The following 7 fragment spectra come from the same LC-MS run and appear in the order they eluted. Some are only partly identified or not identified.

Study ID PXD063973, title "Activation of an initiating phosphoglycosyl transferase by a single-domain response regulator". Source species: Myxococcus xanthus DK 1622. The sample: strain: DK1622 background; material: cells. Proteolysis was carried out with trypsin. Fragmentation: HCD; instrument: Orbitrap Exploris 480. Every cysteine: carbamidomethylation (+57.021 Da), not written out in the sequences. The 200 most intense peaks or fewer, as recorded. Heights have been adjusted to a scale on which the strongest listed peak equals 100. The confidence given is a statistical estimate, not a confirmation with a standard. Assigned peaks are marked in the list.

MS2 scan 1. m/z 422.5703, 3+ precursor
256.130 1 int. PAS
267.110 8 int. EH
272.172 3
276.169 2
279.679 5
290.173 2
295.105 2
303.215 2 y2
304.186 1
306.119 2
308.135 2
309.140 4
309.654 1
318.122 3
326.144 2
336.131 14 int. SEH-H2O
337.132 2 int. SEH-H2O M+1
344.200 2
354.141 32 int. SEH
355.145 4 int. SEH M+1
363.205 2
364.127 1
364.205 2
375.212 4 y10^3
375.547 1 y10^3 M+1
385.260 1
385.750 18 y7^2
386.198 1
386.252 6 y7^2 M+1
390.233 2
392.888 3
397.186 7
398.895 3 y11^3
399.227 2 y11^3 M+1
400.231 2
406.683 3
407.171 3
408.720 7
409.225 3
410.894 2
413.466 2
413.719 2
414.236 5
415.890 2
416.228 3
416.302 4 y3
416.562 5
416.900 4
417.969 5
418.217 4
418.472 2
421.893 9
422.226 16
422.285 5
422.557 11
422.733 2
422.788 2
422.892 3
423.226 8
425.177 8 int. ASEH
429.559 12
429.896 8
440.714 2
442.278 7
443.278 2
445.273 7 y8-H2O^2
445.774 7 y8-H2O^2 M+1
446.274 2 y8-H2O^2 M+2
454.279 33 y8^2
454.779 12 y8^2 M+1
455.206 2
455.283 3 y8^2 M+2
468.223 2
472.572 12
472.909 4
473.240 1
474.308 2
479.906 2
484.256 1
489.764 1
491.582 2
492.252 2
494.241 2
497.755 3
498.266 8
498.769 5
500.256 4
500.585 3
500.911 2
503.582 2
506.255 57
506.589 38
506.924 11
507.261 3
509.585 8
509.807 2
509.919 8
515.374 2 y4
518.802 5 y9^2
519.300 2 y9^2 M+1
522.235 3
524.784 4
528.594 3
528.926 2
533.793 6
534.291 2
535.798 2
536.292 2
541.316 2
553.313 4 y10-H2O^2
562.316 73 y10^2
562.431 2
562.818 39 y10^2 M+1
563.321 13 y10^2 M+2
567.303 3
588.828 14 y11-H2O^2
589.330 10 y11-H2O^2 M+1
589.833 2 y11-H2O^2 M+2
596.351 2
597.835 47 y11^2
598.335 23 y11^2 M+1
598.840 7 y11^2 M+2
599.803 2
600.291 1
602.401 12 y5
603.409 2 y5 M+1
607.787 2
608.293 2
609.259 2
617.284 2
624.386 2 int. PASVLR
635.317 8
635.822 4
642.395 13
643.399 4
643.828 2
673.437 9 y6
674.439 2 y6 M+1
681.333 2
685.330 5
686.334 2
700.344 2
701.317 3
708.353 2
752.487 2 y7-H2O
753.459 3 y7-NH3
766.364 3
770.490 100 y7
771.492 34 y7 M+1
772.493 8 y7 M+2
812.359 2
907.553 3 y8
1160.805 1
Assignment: AASEHPASVLRK
ID confidence: 0.99
Competing matches: n/a
Modified residues: none
Precursor mass error: +0.2 ppm
Backbone bonds with an ion: 10 of 11
Residues whose order the peaks leave open: R11-K12

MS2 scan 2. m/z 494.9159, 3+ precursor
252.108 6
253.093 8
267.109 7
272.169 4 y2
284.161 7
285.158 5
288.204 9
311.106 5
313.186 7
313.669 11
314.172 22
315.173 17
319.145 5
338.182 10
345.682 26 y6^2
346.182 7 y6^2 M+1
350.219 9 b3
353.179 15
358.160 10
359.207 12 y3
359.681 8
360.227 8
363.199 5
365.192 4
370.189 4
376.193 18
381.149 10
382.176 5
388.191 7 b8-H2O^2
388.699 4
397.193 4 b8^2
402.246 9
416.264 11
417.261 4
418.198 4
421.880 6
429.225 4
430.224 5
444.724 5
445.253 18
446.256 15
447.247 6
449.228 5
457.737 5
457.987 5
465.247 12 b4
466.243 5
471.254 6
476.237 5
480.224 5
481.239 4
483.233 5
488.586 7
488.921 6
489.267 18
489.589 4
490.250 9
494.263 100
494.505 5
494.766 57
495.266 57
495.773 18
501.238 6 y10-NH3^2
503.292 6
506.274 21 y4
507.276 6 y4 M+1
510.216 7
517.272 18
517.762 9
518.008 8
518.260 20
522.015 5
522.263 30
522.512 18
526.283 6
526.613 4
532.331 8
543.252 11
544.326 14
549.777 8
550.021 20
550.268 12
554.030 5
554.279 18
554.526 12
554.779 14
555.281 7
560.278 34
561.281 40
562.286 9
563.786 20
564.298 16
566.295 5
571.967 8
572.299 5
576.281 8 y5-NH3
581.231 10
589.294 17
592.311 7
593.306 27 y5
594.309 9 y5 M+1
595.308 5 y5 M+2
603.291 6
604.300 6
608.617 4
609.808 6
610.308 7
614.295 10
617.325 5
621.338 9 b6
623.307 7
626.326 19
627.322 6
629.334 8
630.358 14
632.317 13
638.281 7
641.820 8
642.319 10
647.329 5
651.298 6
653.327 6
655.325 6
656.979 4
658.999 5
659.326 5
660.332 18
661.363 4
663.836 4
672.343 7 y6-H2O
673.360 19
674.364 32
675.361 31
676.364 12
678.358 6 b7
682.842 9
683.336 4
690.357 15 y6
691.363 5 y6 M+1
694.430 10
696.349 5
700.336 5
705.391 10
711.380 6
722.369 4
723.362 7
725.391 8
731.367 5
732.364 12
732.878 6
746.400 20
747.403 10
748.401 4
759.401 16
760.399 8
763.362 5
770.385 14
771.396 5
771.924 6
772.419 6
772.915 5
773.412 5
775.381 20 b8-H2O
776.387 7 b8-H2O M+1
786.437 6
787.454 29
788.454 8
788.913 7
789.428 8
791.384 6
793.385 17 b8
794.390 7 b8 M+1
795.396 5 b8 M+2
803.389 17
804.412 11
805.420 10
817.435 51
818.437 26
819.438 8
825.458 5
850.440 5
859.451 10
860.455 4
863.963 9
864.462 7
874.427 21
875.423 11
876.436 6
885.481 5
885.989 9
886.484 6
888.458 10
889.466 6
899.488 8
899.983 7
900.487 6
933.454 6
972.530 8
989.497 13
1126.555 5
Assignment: LVHDVGGDPSFSPR
ID confidence: 0.90
Competing matches: n/a
Modified residues: none
Precursor mass error: -0.3 ppm
Backbone bonds with an ion: 9 of 13
Residues whose order the peaks leave open: L1-H3, V5-G6, P13-R14
Probably mixed in: ELQQFNHLVTHHTYVHENVK [z=5] - 360.227 y3, 489.267 y4, 626.326 y5, 725.391 y6, 888.458 y7

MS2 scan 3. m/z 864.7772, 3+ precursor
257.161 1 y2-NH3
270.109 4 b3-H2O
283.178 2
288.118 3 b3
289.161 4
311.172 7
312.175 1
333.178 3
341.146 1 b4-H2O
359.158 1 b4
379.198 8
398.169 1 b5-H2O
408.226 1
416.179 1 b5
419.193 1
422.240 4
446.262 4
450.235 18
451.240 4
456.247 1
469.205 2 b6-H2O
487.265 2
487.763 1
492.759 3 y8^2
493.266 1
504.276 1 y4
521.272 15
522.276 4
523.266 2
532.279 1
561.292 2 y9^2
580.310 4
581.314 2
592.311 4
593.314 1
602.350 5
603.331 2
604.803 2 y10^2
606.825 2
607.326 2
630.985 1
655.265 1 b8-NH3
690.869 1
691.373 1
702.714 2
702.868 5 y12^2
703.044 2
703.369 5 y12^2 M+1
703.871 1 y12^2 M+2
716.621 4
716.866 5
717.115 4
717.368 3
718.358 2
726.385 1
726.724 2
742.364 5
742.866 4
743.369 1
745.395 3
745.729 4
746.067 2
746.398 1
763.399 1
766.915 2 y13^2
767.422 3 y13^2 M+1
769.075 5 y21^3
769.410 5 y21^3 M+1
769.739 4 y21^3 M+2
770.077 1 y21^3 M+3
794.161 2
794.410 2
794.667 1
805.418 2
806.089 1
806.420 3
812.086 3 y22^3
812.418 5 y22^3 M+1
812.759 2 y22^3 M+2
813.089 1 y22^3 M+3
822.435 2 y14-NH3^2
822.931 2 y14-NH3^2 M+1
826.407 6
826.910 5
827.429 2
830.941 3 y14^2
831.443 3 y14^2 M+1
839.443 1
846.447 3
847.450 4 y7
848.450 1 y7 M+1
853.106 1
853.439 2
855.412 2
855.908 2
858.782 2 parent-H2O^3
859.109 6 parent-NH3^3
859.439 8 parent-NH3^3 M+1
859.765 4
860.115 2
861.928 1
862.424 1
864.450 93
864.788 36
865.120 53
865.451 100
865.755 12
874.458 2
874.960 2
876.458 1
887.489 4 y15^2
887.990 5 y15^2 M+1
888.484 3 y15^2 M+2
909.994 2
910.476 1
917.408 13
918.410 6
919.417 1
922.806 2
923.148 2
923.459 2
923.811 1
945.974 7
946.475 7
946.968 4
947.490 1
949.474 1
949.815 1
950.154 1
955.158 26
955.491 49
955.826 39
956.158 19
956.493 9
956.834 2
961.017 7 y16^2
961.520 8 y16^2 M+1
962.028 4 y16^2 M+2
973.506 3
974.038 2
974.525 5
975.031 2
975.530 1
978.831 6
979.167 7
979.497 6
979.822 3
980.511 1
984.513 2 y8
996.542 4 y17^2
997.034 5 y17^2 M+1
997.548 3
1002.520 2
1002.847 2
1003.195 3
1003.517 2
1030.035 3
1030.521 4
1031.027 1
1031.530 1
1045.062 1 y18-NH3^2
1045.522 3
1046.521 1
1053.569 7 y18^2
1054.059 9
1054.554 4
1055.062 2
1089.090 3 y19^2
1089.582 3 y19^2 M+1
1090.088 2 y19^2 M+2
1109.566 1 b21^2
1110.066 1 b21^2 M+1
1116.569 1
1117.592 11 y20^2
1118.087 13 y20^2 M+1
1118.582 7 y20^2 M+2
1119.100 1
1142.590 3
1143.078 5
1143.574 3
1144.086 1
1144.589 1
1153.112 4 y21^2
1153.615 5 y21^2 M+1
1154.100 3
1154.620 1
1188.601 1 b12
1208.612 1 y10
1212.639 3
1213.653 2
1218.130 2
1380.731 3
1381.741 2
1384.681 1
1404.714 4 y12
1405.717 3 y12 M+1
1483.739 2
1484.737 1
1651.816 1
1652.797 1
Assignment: GTEAGANAFIQKPVSHHELTETVR
ID confidence: 0.99
Competing matches: n/a
Modified residues: none
Precursor mass error: +0.2 ppm
Backbone bonds with an ion: 17 of 23
Residues whose order the peaks leave open: G1-T2, P13-V14, E18-T20, T22-R24

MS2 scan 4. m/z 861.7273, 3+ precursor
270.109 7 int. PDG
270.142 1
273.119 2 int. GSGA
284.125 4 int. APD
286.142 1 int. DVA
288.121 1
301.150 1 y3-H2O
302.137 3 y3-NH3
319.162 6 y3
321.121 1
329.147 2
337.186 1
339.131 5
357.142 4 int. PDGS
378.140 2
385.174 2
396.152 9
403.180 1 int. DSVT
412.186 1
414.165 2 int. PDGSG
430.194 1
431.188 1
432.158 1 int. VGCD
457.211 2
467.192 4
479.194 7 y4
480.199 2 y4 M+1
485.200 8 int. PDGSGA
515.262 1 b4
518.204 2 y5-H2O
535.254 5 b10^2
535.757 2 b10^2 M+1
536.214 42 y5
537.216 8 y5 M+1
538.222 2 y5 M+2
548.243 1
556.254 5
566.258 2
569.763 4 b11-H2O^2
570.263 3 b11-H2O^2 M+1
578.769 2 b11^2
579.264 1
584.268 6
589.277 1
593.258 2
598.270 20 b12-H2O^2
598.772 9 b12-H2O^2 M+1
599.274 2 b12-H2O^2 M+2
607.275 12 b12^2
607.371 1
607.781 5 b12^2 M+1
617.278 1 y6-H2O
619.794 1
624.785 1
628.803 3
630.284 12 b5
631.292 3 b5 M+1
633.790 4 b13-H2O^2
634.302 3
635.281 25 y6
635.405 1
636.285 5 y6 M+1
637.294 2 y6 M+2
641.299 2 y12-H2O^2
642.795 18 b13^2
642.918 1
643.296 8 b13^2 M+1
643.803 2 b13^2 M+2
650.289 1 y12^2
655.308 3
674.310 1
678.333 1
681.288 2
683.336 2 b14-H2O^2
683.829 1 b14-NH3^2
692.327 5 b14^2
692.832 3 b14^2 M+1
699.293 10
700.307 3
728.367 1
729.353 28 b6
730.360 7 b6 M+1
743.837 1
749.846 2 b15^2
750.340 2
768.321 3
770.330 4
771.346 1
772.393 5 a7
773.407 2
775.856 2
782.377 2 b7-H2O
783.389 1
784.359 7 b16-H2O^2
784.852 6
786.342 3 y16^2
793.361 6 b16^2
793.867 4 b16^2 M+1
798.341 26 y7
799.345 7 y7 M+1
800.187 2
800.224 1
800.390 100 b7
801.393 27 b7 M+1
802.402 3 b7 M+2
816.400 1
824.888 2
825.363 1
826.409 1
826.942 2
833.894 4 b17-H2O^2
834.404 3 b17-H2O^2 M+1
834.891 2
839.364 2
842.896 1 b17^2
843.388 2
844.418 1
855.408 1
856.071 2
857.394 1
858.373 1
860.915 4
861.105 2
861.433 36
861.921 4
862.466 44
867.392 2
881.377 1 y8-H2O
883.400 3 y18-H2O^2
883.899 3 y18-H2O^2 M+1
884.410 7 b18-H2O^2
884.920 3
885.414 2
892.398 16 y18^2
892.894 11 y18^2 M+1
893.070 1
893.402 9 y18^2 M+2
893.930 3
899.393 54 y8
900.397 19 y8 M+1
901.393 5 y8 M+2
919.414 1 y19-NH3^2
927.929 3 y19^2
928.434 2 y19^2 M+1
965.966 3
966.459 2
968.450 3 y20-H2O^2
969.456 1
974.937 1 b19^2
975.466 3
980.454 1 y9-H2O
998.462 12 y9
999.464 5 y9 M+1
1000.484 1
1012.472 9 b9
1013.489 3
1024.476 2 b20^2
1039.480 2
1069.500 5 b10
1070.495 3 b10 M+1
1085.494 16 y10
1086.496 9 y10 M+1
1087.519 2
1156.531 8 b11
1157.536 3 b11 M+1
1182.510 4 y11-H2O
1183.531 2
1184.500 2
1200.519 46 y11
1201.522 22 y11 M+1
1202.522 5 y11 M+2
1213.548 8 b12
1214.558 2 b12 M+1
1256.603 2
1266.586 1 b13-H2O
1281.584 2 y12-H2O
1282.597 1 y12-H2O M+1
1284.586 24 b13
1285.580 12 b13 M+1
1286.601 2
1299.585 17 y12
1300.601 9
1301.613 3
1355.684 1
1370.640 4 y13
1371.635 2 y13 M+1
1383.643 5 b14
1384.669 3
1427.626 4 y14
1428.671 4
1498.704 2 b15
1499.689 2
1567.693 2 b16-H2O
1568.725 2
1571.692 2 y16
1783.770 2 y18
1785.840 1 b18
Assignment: RQETDVAPDGSGAVDSVTYVGCDGK
ID confidence: 0.99
Competing matches: n/a
Modified residues: only the fixed ones
Precursor mass error: +1.8 ppm
Backbone bonds with an ion: 18 of 24
Residues whose order the peaks leave open: R1-T4, P8-D9, D23-K25

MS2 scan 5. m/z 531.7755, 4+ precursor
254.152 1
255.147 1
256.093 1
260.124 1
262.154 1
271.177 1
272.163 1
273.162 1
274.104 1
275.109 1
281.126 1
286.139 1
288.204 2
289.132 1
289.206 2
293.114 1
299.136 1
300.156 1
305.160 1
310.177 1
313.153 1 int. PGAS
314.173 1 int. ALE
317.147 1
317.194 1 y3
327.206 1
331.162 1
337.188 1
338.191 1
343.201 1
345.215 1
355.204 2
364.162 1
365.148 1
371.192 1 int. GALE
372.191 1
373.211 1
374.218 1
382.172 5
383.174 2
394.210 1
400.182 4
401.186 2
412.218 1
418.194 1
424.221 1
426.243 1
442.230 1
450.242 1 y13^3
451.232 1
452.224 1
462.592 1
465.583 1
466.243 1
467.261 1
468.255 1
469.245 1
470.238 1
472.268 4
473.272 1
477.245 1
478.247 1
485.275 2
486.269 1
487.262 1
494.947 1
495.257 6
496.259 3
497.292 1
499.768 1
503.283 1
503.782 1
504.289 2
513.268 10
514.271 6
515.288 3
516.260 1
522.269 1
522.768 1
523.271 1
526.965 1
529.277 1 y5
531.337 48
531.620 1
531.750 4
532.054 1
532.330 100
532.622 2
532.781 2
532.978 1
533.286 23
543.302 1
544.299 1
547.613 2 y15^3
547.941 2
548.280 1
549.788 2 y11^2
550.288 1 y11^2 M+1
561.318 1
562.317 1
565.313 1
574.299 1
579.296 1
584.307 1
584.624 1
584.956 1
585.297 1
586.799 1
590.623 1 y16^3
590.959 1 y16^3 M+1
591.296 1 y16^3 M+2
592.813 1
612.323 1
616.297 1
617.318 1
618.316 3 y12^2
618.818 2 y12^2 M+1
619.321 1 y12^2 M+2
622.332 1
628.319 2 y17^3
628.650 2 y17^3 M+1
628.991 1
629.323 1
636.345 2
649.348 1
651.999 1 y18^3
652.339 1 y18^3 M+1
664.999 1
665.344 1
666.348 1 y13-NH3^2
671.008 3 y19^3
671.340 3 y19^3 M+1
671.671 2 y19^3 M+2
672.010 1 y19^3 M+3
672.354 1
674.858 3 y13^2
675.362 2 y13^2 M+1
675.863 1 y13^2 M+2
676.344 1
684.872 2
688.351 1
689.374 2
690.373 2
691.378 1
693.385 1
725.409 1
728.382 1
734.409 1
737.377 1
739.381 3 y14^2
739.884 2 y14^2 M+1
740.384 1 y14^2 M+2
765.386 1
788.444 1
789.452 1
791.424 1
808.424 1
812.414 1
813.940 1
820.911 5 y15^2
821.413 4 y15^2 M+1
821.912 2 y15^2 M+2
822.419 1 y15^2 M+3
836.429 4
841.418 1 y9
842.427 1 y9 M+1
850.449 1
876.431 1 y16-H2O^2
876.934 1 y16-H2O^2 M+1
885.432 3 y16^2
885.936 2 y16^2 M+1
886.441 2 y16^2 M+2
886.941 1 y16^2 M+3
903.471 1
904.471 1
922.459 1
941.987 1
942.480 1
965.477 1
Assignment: LGALEYELHTRPGASPDAAR
ID confidence: 0.99
Competing matches: n/a
Modified residues: none
Precursor mass error: -1.4 ppm
Backbone bonds with an ion: 12 of 19
Residues whose order the peaks leave open: T10-R11, P12-S15, P16-D17, A18-R20

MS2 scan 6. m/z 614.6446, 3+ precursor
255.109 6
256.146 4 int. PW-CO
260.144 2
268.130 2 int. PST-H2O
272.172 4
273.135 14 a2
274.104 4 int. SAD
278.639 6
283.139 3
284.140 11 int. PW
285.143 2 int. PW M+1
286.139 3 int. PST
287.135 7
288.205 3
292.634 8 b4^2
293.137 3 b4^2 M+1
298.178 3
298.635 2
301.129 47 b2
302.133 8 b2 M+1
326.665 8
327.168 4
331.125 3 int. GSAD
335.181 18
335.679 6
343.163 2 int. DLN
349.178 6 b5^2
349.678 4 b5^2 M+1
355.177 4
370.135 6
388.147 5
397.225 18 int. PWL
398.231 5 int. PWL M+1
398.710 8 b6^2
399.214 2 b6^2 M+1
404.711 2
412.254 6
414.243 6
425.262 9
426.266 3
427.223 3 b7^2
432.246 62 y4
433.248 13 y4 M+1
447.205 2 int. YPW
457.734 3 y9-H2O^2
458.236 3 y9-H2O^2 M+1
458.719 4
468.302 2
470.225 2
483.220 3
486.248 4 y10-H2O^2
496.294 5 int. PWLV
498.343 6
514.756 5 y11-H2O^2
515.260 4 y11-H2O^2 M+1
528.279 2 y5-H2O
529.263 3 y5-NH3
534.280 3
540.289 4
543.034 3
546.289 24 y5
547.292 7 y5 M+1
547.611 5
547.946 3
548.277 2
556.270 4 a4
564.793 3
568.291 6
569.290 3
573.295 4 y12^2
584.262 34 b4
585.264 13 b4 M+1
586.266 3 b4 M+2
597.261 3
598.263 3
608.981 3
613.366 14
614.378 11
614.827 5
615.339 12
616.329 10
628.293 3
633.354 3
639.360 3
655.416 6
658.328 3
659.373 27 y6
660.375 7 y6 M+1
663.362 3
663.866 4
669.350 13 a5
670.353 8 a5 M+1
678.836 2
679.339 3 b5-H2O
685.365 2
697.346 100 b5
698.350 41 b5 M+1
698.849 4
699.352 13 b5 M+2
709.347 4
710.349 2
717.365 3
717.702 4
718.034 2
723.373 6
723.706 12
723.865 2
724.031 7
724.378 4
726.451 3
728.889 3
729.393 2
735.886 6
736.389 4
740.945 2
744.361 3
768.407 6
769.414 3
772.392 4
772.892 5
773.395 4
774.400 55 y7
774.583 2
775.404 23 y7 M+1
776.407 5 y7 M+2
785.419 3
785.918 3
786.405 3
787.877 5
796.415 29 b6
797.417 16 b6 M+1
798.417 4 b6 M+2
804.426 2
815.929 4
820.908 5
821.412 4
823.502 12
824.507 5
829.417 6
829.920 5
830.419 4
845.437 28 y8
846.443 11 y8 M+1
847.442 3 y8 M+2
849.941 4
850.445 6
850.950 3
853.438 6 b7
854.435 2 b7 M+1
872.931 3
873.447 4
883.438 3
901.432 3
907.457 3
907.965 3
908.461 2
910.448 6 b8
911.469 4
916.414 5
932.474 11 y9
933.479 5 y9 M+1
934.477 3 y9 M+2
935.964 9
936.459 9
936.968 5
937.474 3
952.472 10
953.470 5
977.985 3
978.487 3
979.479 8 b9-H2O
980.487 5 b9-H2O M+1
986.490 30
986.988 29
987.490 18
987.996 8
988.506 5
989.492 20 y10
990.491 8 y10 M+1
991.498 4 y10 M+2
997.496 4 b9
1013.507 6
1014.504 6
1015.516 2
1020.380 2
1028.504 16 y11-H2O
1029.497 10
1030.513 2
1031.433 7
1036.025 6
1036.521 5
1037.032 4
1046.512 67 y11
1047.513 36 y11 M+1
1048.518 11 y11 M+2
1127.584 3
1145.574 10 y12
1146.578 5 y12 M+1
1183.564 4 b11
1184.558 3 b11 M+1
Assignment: HYPWLVGGSADLNPSTK
ID confidence: 0.99
Competing matches: n/a
Modified residues: none
Precursor mass error: +0.6 ppm
Backbone bonds with an ion: 11 of 16
Residues whose order the peaks leave open: H1-Y2, P3-W4, P14-K17

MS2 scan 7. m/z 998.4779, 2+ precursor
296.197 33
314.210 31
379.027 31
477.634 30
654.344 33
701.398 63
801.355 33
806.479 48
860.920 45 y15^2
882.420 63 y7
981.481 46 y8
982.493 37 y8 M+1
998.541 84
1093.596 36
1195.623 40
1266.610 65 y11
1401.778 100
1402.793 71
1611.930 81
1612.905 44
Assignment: FGAPEEVADVVAFLCSER
ID confidence: 0.60
Competing matches: n/a